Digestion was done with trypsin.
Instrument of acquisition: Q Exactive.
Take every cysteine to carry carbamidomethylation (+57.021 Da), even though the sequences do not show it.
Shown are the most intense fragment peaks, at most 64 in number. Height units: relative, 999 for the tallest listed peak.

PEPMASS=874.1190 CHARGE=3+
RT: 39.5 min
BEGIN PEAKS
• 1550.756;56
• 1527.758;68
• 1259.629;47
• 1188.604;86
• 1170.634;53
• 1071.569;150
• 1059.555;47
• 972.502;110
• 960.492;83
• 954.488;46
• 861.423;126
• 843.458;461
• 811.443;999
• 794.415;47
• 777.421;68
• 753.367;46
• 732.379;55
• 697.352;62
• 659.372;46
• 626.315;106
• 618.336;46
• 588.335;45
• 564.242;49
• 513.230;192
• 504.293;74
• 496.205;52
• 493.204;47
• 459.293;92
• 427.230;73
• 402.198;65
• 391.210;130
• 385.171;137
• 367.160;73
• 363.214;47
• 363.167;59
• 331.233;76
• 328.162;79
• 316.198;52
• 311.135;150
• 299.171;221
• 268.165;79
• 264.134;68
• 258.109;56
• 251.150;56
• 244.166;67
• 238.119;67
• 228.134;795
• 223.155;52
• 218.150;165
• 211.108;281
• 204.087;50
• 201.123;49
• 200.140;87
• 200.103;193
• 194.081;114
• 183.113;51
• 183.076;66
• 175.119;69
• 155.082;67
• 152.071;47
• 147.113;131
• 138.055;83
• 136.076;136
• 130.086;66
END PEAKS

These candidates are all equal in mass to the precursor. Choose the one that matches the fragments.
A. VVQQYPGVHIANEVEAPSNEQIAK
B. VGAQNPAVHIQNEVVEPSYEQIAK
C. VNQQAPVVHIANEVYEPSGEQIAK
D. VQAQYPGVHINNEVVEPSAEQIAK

Choose D, VQAQYPGVHINNEVVEPSAEQIAK.

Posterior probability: 0.99
What each peak is:
m/z 147.113: y1 +K
m/z 218.150: y2 +A
m/z 331.233: y3 +I
m/z 459.293: y4 +Q
m/z 588.335: y5 +E
m/z 659.372: y6 +A
m/z 843.458: y8 +PS
m/z 972.502: y9 +E
m/z 1071.569: y10 +V
m/z 1170.634: y11 +V
m/z 1527.758: y14 +NNE
m/z 228.134: b2 +VQ
m/z 299.171: b3 +A
m/z 427.230: b4 +Q
m/z 130.086: y1-NH3
m/z 201.123: y2-NH3
m/z 954.488: y9-H2O
m/z 1188.604: y22-NH3++
m/z 211.108: b2-NH3
m/z 200.140: a2
m/z 155.082: PG internal
m/z 200.103: QA internal
m/z 223.155: HI-CO internal
m/z 251.150: HI internal
m/z 258.109: EQ internal
m/z 328.162: QAQ internal
m/z 363.167: AQY internal
m/z 385.171: EPSA internal
m/z 391.210: PGVH internal
m/z 504.293: PGVHI internal
m/z 513.230: PSAEQ internal
m/z 618.336: PGVHIN internal
m/z 626.315: PSAEQI internal
m/z 136.076: imm Y